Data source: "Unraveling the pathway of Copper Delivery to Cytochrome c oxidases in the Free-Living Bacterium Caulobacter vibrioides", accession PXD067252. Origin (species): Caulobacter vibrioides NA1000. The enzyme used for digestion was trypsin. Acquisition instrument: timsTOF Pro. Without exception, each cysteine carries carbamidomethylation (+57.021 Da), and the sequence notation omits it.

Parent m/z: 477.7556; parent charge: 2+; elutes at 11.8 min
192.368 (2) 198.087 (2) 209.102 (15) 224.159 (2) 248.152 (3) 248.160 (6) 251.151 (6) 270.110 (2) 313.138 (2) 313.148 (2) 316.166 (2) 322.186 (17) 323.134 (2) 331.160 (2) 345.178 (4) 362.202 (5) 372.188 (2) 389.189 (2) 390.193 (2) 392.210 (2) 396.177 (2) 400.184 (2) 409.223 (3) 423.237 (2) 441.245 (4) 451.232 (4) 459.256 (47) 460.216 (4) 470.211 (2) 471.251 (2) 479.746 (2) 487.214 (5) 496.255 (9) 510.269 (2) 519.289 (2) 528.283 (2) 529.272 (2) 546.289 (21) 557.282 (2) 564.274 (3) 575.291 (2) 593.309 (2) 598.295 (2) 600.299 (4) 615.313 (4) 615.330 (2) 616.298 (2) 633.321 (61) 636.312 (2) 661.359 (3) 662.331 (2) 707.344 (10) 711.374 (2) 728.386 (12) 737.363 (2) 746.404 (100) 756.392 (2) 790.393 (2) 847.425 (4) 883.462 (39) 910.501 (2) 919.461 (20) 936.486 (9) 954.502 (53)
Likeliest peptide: AHLSSPNTK
Probability: 99%
Elemental formula: C40H67N13O14
Theoretical neutral mass: 953.4930 Da
Mass error: +3.8 ppm
Matched intensity: 79%
Observed mass: 953.497 Da
Order not fixed by the main ion series: T8-K9
Marked peaks: 746.404 y7, 633.321 y6, 954.502 prec, 459.256 y4, 883.462 y8, 546.289 y5, 322.186 b3, 209.102 b2, 728.386 y7-H2O, 707.344 b7, 496.255 b5, 251.151 int(HL), 248.160 y2, 362.202 y3, 345.178 y3-NH3, 441.245 y4-H2O, 615.313 y6-H2O, 409.223 b4, 616.298 y6-NH3, 313.148 int(PNT), 575.291 b6-H2O, 593.309 b6, 528.283 y5-H2O, 400.184 int(SPNT), 790.393 b8-H2O